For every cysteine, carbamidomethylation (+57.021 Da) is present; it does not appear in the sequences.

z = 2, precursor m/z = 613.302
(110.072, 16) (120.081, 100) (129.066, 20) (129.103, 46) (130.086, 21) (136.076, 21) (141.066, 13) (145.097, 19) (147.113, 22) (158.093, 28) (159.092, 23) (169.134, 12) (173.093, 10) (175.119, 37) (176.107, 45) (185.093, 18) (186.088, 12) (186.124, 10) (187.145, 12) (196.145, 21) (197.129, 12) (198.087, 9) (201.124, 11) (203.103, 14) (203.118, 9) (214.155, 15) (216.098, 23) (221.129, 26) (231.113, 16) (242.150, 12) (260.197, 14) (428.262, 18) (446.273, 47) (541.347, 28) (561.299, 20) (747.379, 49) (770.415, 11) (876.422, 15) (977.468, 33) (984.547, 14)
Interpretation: FTTEWDSLAR
ID confidence: fairly confident, 90%
Modified residues: none
Theoretical neutral mass: 1224.5775 Da
Matched intensity: 51%
Cleavages seen: 6 of 9
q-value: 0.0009
Protein: Nesprin-1 (Syne1, Q6ZWR6)
Protein positions: 4254-4263
Neutral mass: 1224.589 Da
Order not shown by the fragments: F1-T2, S7-A9
Peak labels:
(110.072, 16)[?] (120.081, 100)[F immonium] (129.066, 20)[?] (129.103, 46)[?] (130.086, 21)[?] (136.076, 21)[?] (141.066, 13)[?] (145.097, 19)[?] (147.113, 22)[?] (158.093, 28)[y1-NH3] (159.092, 23)[W immonium] (169.134, 12)[?] (173.093, 10)[?] (175.119, 37)[y1] (176.107, 45)[?] (185.093, 18)[internal-TT-H2O] (186.088, 12)[?] (186.124, 10)[?] (187.145, 12)[?] (196.145, 21)[?] (197.129, 12)[?] (198.087, 9)[?] (201.124, 11)[internal-SL] (203.103, 14)[internal-TT] (203.118, 9)[?] (214.155, 15)[?] (216.098, 23)[?] (221.129, 26)[a2] (231.113, 16)[b2-H2O] (242.150, 12)[?] (260.197, 14)[?] (428.262, 18)[y4-H2O] (446.273, 47)[y4] (541.347, 28)[?] (561.299, 20)[y5] (747.379, 49)[y6] (770.415, 11)[?] (876.422, 15)[y7] (977.468, 33)[y8] (984.547, 14)[?]

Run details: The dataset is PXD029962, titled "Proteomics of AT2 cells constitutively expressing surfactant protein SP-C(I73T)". Derived from Mus musculus. Proteolytic enzyme: trypsin. Instrument used: Q Exactive HF. Fragmentation used: HCD.